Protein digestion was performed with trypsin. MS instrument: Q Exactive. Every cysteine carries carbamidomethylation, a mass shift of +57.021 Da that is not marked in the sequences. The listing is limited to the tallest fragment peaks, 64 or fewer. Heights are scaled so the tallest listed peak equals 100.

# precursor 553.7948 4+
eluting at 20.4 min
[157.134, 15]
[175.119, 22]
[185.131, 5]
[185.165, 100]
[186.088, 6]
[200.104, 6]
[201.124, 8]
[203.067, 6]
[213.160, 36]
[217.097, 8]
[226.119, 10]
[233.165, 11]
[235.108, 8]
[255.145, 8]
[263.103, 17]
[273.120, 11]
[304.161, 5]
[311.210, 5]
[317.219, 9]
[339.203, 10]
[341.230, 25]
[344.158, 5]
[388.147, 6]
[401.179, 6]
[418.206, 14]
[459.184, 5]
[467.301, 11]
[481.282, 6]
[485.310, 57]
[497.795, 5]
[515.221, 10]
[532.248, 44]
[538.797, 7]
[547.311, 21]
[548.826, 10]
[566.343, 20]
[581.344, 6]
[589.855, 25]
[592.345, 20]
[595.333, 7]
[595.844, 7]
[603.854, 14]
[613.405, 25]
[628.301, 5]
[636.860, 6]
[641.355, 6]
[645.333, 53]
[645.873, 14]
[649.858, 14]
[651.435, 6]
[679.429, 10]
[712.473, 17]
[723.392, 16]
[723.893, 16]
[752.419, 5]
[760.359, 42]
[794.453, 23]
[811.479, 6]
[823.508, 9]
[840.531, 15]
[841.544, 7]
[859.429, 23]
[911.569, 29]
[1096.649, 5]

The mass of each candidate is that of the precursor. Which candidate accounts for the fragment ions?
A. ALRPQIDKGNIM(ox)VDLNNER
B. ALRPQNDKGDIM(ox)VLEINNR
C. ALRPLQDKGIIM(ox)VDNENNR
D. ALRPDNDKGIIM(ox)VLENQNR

A fits best.

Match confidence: confident, 99%
Explained peaks:
* 157.134 = a2
* 175.119 = y1
* 185.131 = b2
* 304.161 = y2
* 339.203 = PQI internal
* 341.230 = b3
* 401.179 = y3-NH3
* 418.206 = y3
* 481.282 = b9-H2O²⁺
* 515.221 = y4-NH3
* 532.248 = y4
* 538.797 = b10-NH3²⁺
* 547.311 = b10²⁺
* 566.343 = b5
* 603.854 = b11²⁺
* 628.301 = y5-NH3
* 645.333 = y5
* 651.435 = a6
* 679.429 = b6
* 760.359 = y6
* 794.453 = b7
* 859.429 = y7
Looks chimeric with: VLFDSGQAQVKPAGLK (3+), giving b2 213.160, y3 317.219, y5 485.310, y6 613.405, y7 712.473, y8 840.531, y9 911.569, y11 1096.649